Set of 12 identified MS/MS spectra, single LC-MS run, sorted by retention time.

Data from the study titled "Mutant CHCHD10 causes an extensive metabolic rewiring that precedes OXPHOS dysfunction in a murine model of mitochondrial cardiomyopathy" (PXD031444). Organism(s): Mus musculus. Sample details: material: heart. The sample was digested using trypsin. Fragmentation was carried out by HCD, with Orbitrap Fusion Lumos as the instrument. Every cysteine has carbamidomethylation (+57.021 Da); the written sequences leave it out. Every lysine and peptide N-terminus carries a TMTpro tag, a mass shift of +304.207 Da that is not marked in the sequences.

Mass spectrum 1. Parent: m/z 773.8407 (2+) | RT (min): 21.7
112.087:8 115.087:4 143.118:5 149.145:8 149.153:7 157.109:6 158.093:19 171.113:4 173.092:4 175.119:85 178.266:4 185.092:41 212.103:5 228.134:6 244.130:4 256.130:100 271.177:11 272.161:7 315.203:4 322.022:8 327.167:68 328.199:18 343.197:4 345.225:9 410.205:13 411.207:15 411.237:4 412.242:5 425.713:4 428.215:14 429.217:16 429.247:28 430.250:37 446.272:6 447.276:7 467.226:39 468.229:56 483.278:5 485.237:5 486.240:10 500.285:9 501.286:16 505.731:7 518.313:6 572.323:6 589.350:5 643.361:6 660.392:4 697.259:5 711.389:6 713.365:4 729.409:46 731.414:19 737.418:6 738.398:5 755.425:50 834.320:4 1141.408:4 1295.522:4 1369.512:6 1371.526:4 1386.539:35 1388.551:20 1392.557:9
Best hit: TCFHCMACR
P(correct): 90%
Ions assigned: 112.087 = immonium R-17; 157.109 = y1-18; 158.093 = y1-17; 175.119 = y1; 425.713 = b4^2; 505.731 = b5^2; 697.259 = y5; 713.365 = b3; 834.320 = y6; 1141.408 = y8

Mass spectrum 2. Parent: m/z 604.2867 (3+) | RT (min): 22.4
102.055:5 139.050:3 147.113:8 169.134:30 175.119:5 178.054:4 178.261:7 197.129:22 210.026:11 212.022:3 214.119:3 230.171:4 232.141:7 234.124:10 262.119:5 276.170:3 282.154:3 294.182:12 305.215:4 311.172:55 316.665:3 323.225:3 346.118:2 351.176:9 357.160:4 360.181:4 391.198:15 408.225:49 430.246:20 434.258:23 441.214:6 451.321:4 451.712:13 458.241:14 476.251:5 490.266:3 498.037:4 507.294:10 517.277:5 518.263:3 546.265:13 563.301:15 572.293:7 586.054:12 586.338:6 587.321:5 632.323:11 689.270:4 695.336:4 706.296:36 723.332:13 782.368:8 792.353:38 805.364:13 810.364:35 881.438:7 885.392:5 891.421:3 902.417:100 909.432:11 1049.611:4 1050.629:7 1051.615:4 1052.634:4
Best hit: EECSVPVCGQEGR
P(correct): 99%
Ions assigned: 102.055 = immonium E; 169.134 = int(VP-28); 175.119 = y1; 197.129 = int(VP); 232.141 = y2; 305.215 = tag ion; 346.118 = int(CGQ); 357.160 = int(PVC); 434.258 = b1; 451.712 = y8^2; 546.265 = y5; 563.301 = b2; 689.270 = y6-17; 695.336 = a3; 706.296 = y6; 723.332 = b3; 782.368 = a4; 792.353 = b4-18; 805.364 = y7; 810.364 = b4; 881.438 = a5; 885.392 = y8-17; 891.421 = b5-18; 902.417 = y8; 909.432 = b5

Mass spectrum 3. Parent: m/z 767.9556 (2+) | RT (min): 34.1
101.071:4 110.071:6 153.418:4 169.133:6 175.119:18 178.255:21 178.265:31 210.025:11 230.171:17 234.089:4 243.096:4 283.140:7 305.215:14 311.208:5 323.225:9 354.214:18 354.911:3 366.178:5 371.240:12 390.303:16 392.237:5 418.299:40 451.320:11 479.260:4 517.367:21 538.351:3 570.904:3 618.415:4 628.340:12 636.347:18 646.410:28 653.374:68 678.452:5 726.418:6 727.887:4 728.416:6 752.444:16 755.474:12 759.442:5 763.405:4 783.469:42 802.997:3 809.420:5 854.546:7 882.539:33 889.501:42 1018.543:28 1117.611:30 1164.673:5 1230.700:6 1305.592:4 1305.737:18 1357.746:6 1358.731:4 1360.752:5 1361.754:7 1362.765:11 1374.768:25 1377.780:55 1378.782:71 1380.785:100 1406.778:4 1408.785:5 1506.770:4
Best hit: LVEHVPGQPVR
P(correct): 99%
Ions assigned: 101.071 = immonium Q; 110.071 = immonium H; 175.119 = y1; 283.140 = int(PGQ); 305.215 = tag ion; 354.214 = y3-17; 366.178 = int(VEH); 371.240 = y3; 390.303 = a1; 418.299 = b1; 479.260 = int(PGQPV); 517.367 = b2; 618.415 = a3; 636.347 = y6-17; 646.410 = b3; 653.374 = y6; 752.444 = y7; 755.474 = a4; 759.442 = p-17^2; 783.469 = b4; 854.546 = a5; 882.539 = b5; 889.501 = y8; 1018.543 = y9; 1117.611 = y10; 1164.673 = b8

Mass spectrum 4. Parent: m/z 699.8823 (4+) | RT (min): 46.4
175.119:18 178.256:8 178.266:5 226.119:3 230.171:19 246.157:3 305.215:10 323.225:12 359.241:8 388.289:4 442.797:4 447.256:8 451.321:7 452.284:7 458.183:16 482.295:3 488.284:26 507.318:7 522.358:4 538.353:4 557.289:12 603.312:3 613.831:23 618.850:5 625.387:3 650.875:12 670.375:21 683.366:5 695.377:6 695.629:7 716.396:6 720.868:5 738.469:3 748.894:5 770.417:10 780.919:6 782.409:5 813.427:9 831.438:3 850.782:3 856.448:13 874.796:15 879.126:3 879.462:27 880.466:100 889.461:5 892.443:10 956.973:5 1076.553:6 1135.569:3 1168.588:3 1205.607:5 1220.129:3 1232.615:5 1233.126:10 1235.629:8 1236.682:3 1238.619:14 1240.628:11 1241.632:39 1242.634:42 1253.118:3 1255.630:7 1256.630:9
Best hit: FKEGTEMENSKDELAR
P(correct): 99%
Ions assigned: 175.119 = y1; 246.157 = y2; 305.215 = tag ion; 359.241 = y3; 442.797 = b2^2; 452.284 = b1; 488.284 = y4; 507.318 = b3^2; 603.312 = y5; 618.850 = y8^2; 650.875 = b6^2; 683.366 = y9^2; 695.377 = p-18^4; 695.629 = p-17^4; 716.396 = b7^2; 748.894 = y10^2; 770.417 = b12^3; 780.919 = b8^2; 782.409 = y15^3; 813.427 = b13^3; 874.796 = b15^3; 892.443 = y13^2; 956.973 = y14^2; 1236.682 = y8

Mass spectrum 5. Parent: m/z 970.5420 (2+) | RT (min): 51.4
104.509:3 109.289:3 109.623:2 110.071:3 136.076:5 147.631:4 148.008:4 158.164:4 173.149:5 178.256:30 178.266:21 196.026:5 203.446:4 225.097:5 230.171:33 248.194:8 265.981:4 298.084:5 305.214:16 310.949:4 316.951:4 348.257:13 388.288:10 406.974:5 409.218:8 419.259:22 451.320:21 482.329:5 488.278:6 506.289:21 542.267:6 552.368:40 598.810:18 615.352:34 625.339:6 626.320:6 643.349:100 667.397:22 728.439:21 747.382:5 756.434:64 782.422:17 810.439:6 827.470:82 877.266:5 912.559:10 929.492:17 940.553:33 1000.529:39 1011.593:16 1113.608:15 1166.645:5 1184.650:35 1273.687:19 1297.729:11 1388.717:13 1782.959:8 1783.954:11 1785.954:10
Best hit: NSHIAIAFDDTK
P(correct): 99%
Ions assigned: 110.071 = immonium H; 225.097 = int(SH); 305.214 = tag ion; 409.218 = int(SHIA); 419.259 = b1; 451.320 = y1; 488.278 = b2-18; 506.289 = b2; 552.368 = y2; 615.352 = a3; 625.339 = b3-18; 626.320 = b3-17; 643.349 = b3; 667.397 = y3; 728.439 = a4; 756.434 = b4; 782.422 = y4; 810.439 = b5-17; 827.470 = b5; 912.559 = a6; 929.492 = y5; 940.553 = b6; 1000.529 = y6; 1011.593 = b7; 1113.608 = y7; 1166.645 = y8-18; 1184.650 = y8; 1273.687 = b9; 1297.729 = y9; 1388.717 = b10

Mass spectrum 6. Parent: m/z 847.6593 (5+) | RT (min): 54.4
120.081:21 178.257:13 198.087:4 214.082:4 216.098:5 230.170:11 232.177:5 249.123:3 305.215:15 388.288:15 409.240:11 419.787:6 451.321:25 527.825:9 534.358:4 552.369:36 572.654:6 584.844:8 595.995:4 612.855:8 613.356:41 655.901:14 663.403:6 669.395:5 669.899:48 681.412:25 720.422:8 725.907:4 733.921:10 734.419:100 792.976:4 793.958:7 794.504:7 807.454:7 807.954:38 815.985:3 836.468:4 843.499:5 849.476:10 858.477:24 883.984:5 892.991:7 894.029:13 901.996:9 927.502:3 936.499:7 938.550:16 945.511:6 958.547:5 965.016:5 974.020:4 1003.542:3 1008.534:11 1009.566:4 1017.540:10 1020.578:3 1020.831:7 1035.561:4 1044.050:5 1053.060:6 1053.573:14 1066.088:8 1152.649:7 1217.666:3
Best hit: TKSENGLEFTSSGSANTETTKVNGSLETK
P(correct): 90%
Ions assigned: 120.081 = immonium F; 198.087 = int(NT-18); 216.098 = int(NT); 249.123 = int(FT); 305.215 = tag ion; 419.787 = b2^2; 451.321 = y1; 527.825 = b4^2; 534.358 = y2-18; 552.369 = y2; 584.844 = b5^2; 613.356 = b6^2; 663.403 = y3-18; 669.899 = b7^2; 681.412 = y3; 725.907 = b8-17^2; 734.419 = b8^2; 794.504 = y4; 807.954 = b9^2; 849.476 = b10-18^2; 858.477 = b10^2; 892.991 = b11-18^2; 901.996 = b11^2; 936.499 = b12-18^2; 938.550 = y6; 945.511 = b12^2; 965.016 = b13-18^2; 974.020 = b13^2; 1008.534 = b14-18^2; 1017.540 = b14^2; 1035.561 = y7-17; 1044.050 = b15-18^2; 1053.060 = b15^2

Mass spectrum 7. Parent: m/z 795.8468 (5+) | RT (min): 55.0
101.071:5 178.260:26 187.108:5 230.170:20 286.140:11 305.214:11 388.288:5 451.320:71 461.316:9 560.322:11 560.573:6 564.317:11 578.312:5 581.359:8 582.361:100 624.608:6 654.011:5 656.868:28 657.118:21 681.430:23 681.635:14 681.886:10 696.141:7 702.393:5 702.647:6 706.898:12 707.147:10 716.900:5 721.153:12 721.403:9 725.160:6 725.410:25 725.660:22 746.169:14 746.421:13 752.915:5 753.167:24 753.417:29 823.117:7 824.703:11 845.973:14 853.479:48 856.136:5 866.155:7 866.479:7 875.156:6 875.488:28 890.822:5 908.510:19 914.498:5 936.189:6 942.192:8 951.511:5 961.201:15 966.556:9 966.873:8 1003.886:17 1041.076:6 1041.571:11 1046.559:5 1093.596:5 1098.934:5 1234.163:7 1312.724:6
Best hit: RPQPSGSKEDKDGSLEVTGQLGDVMK
P(correct): 90%
Ions assigned: 101.071 = immonium Q; 286.140 = int(LGD); 305.214 = tag ion; 451.320 = y1; 461.316 = b1; 564.317 = b10^3; 582.361 = y2; 681.430 = y3; 845.973 = b10^2; 853.479 = y5; 875.488 = b16^3; 908.510 = b17^3; 942.192 = b18^3; 961.201 = b19^3; 966.556 = y6; 1003.886 = b20^3; 1098.934 = b23^3; 1312.724 = b16^2

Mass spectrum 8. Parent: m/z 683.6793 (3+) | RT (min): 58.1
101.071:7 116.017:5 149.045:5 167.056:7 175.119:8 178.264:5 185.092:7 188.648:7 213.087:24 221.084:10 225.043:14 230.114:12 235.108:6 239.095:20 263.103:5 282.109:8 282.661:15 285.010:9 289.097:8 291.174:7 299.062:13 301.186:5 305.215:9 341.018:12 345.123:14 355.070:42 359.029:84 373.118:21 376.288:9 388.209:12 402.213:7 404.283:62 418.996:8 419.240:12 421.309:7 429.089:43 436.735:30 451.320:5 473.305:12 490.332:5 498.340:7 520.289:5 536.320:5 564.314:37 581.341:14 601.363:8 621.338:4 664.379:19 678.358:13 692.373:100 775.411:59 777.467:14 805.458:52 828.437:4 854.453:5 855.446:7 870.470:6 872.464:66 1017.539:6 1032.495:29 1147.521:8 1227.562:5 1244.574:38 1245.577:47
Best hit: VCQLPDCPPGTTPFR
P(correct): 99%
Ions assigned: 101.071 = immonium Q; 175.119 = y1; 185.092 = int(PD-28); 213.087 = int(PD); 289.097 = int(CQ); 305.215 = tag ion; 373.118 = int(PDC); 376.288 = a1; 388.209 = y7^2; 402.213 = y3-17; 404.283 = b1; 419.240 = y3; 436.735 = y8^2; 520.289 = y4; 536.320 = a2; 564.314 = b2; 621.338 = y5; 664.379 = a3; 678.358 = y6; 692.373 = b3; 775.411 = y7; 777.467 = a4; 805.458 = b4; 854.453 = y8-18; 872.464 = y8; 1017.539 = b6; 1032.495 = y9; 1147.521 = y10; 1244.574 = y11; 1245.577 = y11 isotope

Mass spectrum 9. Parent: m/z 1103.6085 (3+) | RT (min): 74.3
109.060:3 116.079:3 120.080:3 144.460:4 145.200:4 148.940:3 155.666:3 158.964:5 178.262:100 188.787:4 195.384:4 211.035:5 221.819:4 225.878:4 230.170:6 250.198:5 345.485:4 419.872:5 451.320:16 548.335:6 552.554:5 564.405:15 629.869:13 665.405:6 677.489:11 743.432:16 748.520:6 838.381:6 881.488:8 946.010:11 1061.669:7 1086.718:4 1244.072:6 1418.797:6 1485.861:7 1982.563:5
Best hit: KTGEAYVQFEEPEMANQALLK
P(correct): 99%
Ions assigned: 120.080 = immonium F; 451.320 = y1; 548.335 = b5^2; 564.405 = y2; 629.869 = b6^2; 677.489 = y3; 743.432 = b8^2; 748.520 = y4; 881.488 = b10^2; 946.010 = b11^2; 1061.669 = y7; 1418.797 = y10; 1485.861 = b8

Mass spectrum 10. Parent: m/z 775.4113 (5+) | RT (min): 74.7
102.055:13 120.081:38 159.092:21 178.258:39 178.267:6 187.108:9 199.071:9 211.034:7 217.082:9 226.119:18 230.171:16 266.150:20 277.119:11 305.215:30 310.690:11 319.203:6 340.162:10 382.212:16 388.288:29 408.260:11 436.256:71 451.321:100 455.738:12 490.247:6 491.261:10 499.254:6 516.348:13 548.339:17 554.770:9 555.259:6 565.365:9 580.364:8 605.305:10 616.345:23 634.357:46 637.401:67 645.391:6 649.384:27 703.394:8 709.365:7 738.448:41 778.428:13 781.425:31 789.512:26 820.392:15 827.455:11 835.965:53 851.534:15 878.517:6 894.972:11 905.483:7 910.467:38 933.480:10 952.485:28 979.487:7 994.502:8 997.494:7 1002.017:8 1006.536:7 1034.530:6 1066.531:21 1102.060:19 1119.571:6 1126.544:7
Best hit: MPTFESEETKDVEAPPAPQNSQLTWK
P(correct): 99%
Ions assigned: 102.055 = immonium E; 120.081 = immonium F; 159.092 = immonium W; 199.071 = int(ES-18); 217.082 = int(ES); 226.119 = int(PQ); 266.150 = int(APP); 277.119 = int(FE); 305.215 = tag ion; 310.690 = y2-17^2; 319.203 = y2^2; 340.162 = int(PQN); 408.260 = a1; 436.256 = b1; 451.321 = y1; 491.261 = int(PPAPQ); 548.339 = int(KD); 605.305 = int(PPAPQN); 616.345 = b3-18; 634.357 = b3; 637.401 = y2; 649.384 = int(TKD); 703.394 = y9^2; 738.448 = y3; 778.428 = y11-18^2; 781.425 = b4; 827.455 = y12-17^2; 835.965 = y12^2; 851.534 = y4; 894.972 = b10^2; 910.467 = b5; 952.485 = b11^2; 979.487 = b6-18; 997.494 = b6; 1002.017 = b12^2; 1034.530 = y16-17^2; 1066.531 = b13^2; 1102.060 = b14^2; 1126.544 = b7

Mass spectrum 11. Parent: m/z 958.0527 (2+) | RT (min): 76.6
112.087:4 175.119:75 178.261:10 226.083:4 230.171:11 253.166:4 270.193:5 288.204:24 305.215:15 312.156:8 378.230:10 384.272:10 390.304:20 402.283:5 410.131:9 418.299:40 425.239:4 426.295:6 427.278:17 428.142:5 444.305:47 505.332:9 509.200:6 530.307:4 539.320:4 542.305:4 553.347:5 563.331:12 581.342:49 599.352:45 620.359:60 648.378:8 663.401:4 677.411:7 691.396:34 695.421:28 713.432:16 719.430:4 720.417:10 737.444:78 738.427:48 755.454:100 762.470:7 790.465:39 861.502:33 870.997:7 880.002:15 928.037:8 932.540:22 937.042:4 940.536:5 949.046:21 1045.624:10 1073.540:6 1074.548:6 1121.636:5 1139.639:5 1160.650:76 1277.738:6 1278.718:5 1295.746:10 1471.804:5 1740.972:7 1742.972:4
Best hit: ISDAVAALDPVDLRR
P(correct): 98%
Ions assigned: 112.087 = immonium R-17; 175.119 = y1; 270.193 = int(LR); 305.215 = tag ion; 312.156 = int(DPV); 390.304 = a1; 418.299 = b1; 425.239 = int(LDPV); 426.295 = y3-18; 427.278 = y3-17; 444.305 = y3; 505.332 = b2; 542.305 = y4-17; 581.342 = int(PVDLR); 620.359 = b3; 648.378 = y12^2; 663.401 = a4; 691.396 = b4; 737.444 = y6-18; 738.427 = y6-17; 755.454 = y6; 762.470 = a5; 790.465 = b5; 861.502 = b6; 870.997 = b14^2; 932.540 = b7; 949.046 = p-18^2; 1045.624 = b8; 1160.650 = b9; 1277.738 = y12-18; 1278.718 = y12-17; 1295.746 = y12; 1471.804 = b12; 1740.972 = b14

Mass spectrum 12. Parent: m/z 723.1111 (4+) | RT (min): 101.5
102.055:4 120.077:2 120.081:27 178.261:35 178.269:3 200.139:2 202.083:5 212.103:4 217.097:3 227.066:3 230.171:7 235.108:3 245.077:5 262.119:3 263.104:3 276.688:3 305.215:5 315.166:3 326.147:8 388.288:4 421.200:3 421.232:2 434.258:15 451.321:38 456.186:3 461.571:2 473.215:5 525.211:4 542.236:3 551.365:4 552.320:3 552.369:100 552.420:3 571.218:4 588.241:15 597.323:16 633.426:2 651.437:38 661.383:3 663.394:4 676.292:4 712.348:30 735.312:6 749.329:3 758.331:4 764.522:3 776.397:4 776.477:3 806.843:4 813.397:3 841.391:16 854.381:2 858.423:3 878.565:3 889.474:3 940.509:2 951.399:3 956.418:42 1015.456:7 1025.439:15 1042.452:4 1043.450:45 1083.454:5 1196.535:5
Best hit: EYDEDSPGGNFDFFSNLVTK
P(correct): 99%
Ions assigned: 102.055 = immonium E; 120.081 = immonium F; 202.083 = int(SN); 212.103 = int(PGG); 217.097 = int(FS-18); 227.066 = int(DE-18); 235.108 = int(FS); 245.077 = int(DE); 262.119 = int(NF); 263.104 = int(FD); 276.688 = y2^2; 305.215 = tag ion; 315.166 = int(SNL); 326.147 = int(PGGN); 434.258 = b1; 451.321 = y1; 473.215 = int(PGGNF); 552.369 = y2; 588.241 = int(PGGNFD); 597.323 = b2; 633.426 = y3-18; 651.437 = y3; 712.348 = b3; 764.522 = y4; 813.397 = a4; 841.391 = b4; 878.565 = y5; 956.418 = b5; 1015.456 = a6; 1025.439 = b6-18; 1043.450 = b6